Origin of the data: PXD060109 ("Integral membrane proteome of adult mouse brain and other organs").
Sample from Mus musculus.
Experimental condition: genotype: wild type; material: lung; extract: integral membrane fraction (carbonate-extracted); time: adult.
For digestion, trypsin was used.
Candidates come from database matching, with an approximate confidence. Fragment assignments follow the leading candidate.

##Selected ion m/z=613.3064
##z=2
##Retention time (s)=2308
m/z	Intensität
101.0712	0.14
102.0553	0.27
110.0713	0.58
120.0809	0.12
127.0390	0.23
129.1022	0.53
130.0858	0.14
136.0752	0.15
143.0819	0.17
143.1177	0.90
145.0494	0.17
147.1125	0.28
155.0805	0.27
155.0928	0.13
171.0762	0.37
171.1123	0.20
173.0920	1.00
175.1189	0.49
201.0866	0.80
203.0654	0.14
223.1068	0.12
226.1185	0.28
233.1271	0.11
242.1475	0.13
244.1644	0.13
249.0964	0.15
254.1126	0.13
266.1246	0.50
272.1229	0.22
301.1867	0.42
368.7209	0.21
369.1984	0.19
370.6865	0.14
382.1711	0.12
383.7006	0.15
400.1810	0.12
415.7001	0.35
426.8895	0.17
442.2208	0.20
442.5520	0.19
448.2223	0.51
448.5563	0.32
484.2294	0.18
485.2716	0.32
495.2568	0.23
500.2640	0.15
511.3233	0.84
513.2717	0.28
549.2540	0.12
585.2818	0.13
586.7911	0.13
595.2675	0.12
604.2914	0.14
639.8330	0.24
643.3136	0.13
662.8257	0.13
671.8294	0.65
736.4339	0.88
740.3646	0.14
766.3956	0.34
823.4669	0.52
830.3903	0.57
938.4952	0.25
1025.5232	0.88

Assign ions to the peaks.
101.0712	imm Q
102.0553	imm E
129.1022	y1-H2O
130.0858	y1-NH3
147.1125	y1
173.0920	a2
201.0866	b2
244.1644	y2
301.1867	y3
368.7209	y7^2
511.3233	y5
513.2717	y10^2
736.4339	y7
823.4669	y8
938.4952	y9
1025.5232	y10

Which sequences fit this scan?
AESDSPQPIGPK (0.99)

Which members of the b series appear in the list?
b2.

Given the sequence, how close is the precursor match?
From the calculated m/z, 613.3066, an error of -0.3 ppm follows.